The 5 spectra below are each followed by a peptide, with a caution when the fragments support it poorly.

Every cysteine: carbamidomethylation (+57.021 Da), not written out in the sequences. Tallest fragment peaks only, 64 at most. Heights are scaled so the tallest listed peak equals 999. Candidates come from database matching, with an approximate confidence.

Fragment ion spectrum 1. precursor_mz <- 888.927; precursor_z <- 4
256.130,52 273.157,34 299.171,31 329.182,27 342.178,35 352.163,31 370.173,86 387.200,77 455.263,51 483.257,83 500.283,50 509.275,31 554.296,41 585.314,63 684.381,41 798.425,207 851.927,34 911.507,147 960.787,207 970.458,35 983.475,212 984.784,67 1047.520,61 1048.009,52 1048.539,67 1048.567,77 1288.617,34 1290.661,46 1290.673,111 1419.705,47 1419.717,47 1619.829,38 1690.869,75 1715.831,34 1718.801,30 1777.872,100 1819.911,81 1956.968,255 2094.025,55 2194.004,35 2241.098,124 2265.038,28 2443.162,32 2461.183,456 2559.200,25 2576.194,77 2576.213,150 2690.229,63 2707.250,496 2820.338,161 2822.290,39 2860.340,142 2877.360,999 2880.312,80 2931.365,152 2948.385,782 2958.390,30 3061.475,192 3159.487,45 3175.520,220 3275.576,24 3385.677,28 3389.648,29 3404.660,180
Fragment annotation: no assignments
Best hit: no peptide assigned

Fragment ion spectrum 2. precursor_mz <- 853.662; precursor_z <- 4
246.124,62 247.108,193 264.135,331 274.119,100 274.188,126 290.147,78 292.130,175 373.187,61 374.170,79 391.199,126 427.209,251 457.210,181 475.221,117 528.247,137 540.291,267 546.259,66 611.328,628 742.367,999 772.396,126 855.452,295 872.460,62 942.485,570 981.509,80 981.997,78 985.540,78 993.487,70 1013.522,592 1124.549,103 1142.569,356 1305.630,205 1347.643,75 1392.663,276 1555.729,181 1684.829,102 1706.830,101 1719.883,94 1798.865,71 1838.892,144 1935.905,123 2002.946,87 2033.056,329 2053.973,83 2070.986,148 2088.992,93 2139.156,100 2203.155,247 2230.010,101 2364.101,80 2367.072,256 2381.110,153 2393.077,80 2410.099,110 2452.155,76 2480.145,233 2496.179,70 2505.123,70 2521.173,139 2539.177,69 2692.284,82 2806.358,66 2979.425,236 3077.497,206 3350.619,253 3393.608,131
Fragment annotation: no assignments
Best hit: unassigned

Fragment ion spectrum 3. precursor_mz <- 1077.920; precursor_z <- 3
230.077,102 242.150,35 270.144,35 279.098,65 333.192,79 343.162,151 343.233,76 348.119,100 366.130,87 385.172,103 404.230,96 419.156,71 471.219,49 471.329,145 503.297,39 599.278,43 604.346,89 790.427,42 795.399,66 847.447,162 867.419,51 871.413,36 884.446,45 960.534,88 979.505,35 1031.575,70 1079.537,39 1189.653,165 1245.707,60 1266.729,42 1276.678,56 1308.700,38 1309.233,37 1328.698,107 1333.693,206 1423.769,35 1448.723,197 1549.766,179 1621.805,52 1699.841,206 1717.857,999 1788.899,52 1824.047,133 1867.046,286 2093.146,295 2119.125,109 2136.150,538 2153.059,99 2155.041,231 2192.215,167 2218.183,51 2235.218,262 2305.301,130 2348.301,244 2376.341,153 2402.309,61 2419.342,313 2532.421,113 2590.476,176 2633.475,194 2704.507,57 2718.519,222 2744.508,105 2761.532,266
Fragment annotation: 343.233 = y(3) +PVK | 471.329 = y(4) +K | 1867.046 = y(16) | 2136.150 = y(19) +PGD | 2235.218 = y(20) +V | 2348.301 = y(21) +I | 2419.342 = y(22) +A | 2532.421 = y(23) +L | 2633.475 = y(24) +T | 2704.507 = y(25) +A | 2761.532 = y(26) +G | 230.077 = b(2) +ND | 343.162 = b(3) +L | 471.219 = b(4) +Q | 599.278 = b(6) +GA | 884.446 = b(9) +TLA | 2119.125 = y(19)-NH3 | 2218.183 = y(20)-NH3 | 2744.508 = y(26)-NH3 | 795.399 = b(8)-H2O | 867.419 = b(9)-NH3
Best hit: NDLQGATLAIVPGDPERVEK(+43.01)IAALMDKPVK 0.30

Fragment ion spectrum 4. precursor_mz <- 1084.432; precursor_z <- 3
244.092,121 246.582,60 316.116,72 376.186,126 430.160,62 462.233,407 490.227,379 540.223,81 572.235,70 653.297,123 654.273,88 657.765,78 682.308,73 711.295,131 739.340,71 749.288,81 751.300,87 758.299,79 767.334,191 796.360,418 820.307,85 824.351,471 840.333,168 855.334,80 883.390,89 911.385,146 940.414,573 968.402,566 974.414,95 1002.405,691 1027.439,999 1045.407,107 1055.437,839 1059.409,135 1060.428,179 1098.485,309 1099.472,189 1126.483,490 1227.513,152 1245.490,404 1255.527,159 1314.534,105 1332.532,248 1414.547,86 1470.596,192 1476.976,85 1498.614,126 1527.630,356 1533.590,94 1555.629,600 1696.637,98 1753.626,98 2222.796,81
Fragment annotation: 376.186 = y(4) | 490.227 = y(6) +GG | 653.297 = y(7) +Y | 767.334 = y(9) +GG | 824.351 = y(10) +G | 911.385 = y(11) +S | 968.402 = y(12) +G | 1055.437 = y(13) +S | 1126.483 = y(14) +A | 1255.527 = y(15) +E | 1498.614 = y(18) +GGE | 1555.629 = y(19) +G | 1227.513 = y(29)++ | 540.223 = b(7) | 855.334 = b(12) | 1002.405 = b(13) +F | 1059.409 = b(14) +G | 1245.490 = b(16) +GE | 1332.532 = b(17) +S | 1533.590 = b(20) +GGS | 1696.637 = b(21) +Y | 1314.534 = b(17)-H2O | 657.765 = b(17)-H2O++ | 758.299 = b(20)-H2O++ | 974.414 = a(13) | 244.092 = GGE internal | 316.116 = GEE internal
Best hit: GGSGGSHGGGSGFGGESGGSYGGGEEASGSGGGYGGGS(+27.99)GK 0.85
Calculated monoisotopic mass: 3250.2692 Da
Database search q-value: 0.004
Order not shown by the fragments: G1-H7, G8-S11, G15-E16, G18-S20, G23-E25, G37-K40

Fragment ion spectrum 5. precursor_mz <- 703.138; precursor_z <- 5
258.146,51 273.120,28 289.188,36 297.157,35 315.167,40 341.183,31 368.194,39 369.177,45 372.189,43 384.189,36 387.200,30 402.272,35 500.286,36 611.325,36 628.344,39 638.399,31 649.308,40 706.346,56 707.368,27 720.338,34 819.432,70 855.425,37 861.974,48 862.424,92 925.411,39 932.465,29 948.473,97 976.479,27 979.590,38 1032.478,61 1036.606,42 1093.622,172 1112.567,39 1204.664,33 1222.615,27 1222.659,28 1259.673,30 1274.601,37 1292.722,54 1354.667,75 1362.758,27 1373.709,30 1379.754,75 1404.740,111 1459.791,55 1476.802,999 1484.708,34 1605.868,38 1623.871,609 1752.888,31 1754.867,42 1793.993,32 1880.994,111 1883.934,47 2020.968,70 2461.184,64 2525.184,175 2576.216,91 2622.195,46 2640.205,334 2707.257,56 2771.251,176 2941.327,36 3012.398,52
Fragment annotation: 649.308 = y(5) | 862.424 = y(7) +NV | 1112.567 = y(9) +HL | 1754.867 = y(16) | 2020.968 = y(18) +HE | 2525.184 = y(22) | 2640.205 = y(23) +D | 2771.251 = y(24) +M | 3012.398 = y(27) +AGL | 387.200 = b(3) +K(+43.01)TN | 500.286 = b(4) +L | 628.344 = b(6) +AG | 2461.184 = y(22)-CH4SO | 2576.216 = y(23)-CH4SO | 2622.195 = y(23)-H2O | 2707.257 = y(24)-CH4SO
Best hit: K(+43.01)TNLAGLMDGYFHHEASIEGGQHLNVNVM(+15.99)NR 0.40

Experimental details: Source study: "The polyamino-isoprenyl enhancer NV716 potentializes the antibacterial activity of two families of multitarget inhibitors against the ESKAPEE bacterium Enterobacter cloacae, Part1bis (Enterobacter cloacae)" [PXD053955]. The sample is from Enterobacter cloacae. Proteins were digested with trypsin. Analysis was carried out on Q Exactive Plus. Note that fragments of known charge are reported as if singly charged.